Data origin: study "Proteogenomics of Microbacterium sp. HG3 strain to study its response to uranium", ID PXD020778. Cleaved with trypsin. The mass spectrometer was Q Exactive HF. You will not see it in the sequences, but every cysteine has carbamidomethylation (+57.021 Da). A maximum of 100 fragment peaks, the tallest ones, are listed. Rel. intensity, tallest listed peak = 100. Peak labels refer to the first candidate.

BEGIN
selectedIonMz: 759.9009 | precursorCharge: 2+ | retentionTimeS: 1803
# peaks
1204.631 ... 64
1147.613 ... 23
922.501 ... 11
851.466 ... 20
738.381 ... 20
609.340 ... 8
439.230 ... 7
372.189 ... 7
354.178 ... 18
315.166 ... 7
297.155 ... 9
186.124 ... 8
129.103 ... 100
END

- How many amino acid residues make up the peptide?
  The peptide has 14 residues.

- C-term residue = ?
  It is arginine (R).

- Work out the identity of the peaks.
  * 439.230 = y3+ +TYR
* 609.340 = y5+ +AV
* 738.381 = y6+ +E
* 851.466 = y7+ +I
* 922.501 = y8+ +A
* 1147.613 = y10+ +PQ
* 1204.631 = y11+ +G
* 315.166 = b3+ +EGK
* 372.189 = b4+ +G
* 297.155 = b3-H2O+
* 354.178 = b4-H2O+
* 186.124 = internal GK

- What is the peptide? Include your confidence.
  EGKGPQAIEAVTYR, very strong

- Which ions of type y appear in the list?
  y3, y5, y6, y7, y8, y10 and y11.

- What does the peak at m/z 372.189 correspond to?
  m/z 372.189: b4+, the first 4 residues (EGKG), charge 1+.

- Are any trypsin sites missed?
  Missed cleavage count: 1; located after K3.

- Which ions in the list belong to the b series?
  b3 and b4.